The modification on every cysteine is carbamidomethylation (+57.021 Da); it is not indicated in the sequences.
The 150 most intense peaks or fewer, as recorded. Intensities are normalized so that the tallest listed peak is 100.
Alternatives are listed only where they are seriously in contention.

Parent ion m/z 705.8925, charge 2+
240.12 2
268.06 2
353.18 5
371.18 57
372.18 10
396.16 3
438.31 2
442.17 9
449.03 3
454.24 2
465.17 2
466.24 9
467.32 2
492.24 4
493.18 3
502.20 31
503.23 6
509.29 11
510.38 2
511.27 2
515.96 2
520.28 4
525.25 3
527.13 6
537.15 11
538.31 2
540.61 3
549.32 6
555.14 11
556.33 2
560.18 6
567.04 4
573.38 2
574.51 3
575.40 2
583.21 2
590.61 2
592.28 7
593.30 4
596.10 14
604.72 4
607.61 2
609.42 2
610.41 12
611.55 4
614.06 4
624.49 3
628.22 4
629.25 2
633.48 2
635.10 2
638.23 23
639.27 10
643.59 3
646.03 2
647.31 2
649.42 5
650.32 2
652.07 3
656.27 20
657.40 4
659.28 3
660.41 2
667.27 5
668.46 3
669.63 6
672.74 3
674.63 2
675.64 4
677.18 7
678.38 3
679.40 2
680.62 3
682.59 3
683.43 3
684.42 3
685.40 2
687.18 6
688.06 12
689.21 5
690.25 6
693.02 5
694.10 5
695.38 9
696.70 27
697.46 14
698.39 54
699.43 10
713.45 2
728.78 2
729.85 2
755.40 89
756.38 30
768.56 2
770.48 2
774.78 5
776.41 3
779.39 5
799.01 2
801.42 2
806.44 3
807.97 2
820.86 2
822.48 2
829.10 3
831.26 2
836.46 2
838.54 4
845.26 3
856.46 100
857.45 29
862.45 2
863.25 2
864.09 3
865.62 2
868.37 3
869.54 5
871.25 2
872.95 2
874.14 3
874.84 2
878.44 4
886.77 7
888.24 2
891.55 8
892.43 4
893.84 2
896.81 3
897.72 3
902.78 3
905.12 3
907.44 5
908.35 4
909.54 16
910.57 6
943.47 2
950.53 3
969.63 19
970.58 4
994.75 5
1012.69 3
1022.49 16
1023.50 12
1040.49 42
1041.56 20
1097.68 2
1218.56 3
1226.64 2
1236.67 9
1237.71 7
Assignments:
| m/z | ion |
|---|---|
| 371.18 | y3 +PVR |
| 502.20 | y4 +M |
| 698.39 | y6 +PV |
| 755.40 | y7 +G |
| 856.46 | y8 +T |
| 969.63 | y9 +L |
| 442.17 | b4 |
| 555.14 | b5 +L |
| 656.27 | b6 +T |
| 909.54 | b9 +GPV |
| 1040.49 | b10 +M |
| 1236.67 | b12 +PV |
| 353.18 | y3-H2O |
| 537.15 | b5-H2O |
| 638.23 | b6-H2O |
| 695.38 | b7-H2O |
| 891.55 | b9-H2O |
| 1022.49 | b10-H2O |
| 696.70 | parent-H2O++ |
| 372.18 | y3 M+1 |
| 503.23 | y4 M+1 |
| 556.33 | b5 M+1 |
| 657.40 | b6 M+1 |
| 699.43 | y6 M+1 |
| 756.38 | y7 M+1 |
| 857.45 | y8 M+1 |
| 910.57 | b9 M+1 |
| 970.58 | y9 M+1 |
| 1041.56 | b10 M+1 |
| 1237.71 | b12 M+1 |
Ranking: {"(fo)-LATQLTGPVMPVR": 0.55, "LAT(fo)QLTGPVMPVR": 0.35}
Protein: Large ribosomal subunit protein eL13 (RPL13, P26373)
Observed mass: 1409.770 Da

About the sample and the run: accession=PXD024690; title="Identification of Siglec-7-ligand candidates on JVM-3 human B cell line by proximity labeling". Species: Homo sapiens. Proximity labeling was used to identify Siglec-7 counterreceptor proteins on the chronic lymphocytic leukemia B cell line JVM-3. Cells were labeled with peroxidase-complexed wild-type Siglec-7-Fc or the binding-deficient Siglec-7(R124A)-Fc control, and biotinylated proteins were captured and identified by LC-MS/MS. The digesting enzyme was trypsin. Run on LTQ Orbitrap Elite, fragmented with CID. The fragment scans are low resolution (about ±0.5 m/z).